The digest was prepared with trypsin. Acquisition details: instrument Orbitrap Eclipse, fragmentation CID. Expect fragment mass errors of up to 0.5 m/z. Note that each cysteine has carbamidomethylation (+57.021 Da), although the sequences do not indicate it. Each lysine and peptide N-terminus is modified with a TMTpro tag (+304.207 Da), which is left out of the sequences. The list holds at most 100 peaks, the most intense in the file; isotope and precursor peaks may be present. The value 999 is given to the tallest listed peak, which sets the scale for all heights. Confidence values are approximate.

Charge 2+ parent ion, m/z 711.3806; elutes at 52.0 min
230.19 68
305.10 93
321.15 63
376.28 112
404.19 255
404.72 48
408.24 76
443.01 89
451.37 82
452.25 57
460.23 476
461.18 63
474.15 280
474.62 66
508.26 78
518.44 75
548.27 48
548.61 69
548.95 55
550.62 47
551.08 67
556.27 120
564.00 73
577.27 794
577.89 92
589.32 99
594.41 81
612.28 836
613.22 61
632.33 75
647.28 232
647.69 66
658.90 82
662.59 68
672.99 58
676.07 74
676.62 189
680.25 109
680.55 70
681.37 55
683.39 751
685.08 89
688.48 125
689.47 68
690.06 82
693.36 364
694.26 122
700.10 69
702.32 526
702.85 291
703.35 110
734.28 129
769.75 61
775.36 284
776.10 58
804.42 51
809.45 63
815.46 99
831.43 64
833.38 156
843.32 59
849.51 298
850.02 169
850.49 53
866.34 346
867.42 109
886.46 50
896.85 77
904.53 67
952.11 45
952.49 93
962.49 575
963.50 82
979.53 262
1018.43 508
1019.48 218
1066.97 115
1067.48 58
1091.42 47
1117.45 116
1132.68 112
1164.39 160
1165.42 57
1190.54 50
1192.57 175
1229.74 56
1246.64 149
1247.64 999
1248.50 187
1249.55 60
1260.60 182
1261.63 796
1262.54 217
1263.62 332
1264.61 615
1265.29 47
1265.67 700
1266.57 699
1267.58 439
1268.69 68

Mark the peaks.
460.23 -> y4, 589.32 -> y5, 688.48 -> y6, 775.36 -> y7, 904.53 -> y8, 1018.43 -> y9, 404.19 -> b1, 647.28 -> b3, 734.28 -> b4, 833.38 -> b5, 962.49 -> b6, 1132.68 -> b8, 1247.64 -> b9, 886.46 -> y8-H2O, 815.46 -> b5-H2O, 1229.74 -> b9-H2O, 376.28 -> a1, 702.32 -> precursor-H2O(2+), 461.18 -> y4+i, 689.47 -> y6+i, 963.50 -> b6+i, 1248.50 -> b9+i

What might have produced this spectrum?
VNESVEGLDR [99%]

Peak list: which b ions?
b1, b3, b4, b5, b6, b8 and b9.